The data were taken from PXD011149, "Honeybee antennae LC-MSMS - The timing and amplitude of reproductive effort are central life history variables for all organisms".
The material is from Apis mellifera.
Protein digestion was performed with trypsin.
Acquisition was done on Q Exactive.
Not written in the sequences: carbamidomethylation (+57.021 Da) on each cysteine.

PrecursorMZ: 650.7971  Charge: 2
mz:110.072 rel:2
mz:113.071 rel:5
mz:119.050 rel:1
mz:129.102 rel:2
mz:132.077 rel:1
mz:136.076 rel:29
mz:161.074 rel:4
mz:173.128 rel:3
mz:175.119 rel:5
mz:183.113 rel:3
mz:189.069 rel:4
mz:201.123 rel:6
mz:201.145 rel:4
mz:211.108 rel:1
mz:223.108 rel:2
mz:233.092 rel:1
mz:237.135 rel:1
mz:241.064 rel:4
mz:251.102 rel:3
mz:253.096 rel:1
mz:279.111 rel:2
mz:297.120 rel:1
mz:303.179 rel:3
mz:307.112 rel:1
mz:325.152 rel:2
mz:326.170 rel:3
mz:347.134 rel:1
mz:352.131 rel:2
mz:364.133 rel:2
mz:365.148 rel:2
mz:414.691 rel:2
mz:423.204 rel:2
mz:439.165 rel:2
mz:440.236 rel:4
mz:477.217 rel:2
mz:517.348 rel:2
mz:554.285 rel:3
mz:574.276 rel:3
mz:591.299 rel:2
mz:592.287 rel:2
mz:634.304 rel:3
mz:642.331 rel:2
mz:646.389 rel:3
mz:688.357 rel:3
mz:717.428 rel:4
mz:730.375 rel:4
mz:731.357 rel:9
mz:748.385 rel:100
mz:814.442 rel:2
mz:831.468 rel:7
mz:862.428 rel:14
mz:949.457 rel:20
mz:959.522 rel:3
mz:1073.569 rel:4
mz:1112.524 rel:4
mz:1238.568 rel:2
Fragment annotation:
175.119  y1
303.179  y3
440.236  y4
554.285  y5
326.170  y6++
748.385  y7
862.428  y8
949.457  y9
1112.524  y10
189.069  b2
352.131  b3
439.165  b4
634.304  y6-NH3
731.357  y7-NH3
161.074  a2
223.108  internal YS-CO
233.092  internal YS-H2O
251.102  internal YS
347.134  internal YSN-H2O
365.148  internal YSN
477.217  internal PNHGA
574.276  internal PPNHGA
110.072  H immonium
136.076  Y immonium
Rank 1: GMYSNPPNHGAR (prob. 0.99)
Modifications: none | Formula: C54H81N19O17S | Calculated monoisotopic mass: 1299.5779 Da | Error: +1.4 ppm | Bond coverage: 9 of 11 | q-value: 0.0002 | Species: Apis mellifera
Probably co-isolated: EVNQNAETLKR, 2+, precursor 651.34. Ions: y4 517.348, y5 646.389, y6 717.428, y7 831.468, y8 959.522, y9 1073.569